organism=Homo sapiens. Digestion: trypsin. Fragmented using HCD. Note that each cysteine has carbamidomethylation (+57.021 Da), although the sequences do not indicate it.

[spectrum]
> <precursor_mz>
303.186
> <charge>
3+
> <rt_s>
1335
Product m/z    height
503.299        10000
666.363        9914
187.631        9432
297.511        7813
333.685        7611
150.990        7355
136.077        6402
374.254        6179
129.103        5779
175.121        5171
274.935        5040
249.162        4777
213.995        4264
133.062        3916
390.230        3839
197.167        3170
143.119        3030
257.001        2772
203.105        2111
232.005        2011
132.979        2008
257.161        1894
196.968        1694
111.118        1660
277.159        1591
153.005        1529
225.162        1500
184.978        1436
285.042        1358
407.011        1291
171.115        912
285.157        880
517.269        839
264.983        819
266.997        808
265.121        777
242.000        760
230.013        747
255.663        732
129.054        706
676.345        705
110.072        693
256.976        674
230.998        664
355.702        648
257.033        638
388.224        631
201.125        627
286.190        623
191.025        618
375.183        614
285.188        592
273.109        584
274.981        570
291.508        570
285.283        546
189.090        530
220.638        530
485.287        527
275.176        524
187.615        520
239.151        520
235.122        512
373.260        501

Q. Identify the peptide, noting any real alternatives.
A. KIYEAKR (near certain, 99%)

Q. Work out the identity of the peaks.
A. y4 (503.299) | y5 (666.363) | y3 2+ (187.631) | precursor-NH3 3+ (297.511) | y5 2+ (333.685) | immonium Y (136.077) | y3 (374.254) | y1 (175.121) | internal IY-CO (249.162) | y6 2+ (390.230) | internal IY (277.159) | b2-NH3 (225.162) | b4-NH3 (517.269) | b3-NH3 (388.224) | y2-NH3 (286.190) | y4-H2O (485.287)

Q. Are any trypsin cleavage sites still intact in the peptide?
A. 2, located after K1 and K6.

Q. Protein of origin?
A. Dual specificity protein phosphatase CDC14A (CDC14A, Q9UNH5), residues 230 to 236.

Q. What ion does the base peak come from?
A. For m/z 503.299, the assignment is y4: the last 4 residues (EAKR), charge 1+.

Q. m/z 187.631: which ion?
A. That's y3 2+ at m/z 187.631, in other words the last 3 residues (AKR), charge 2+.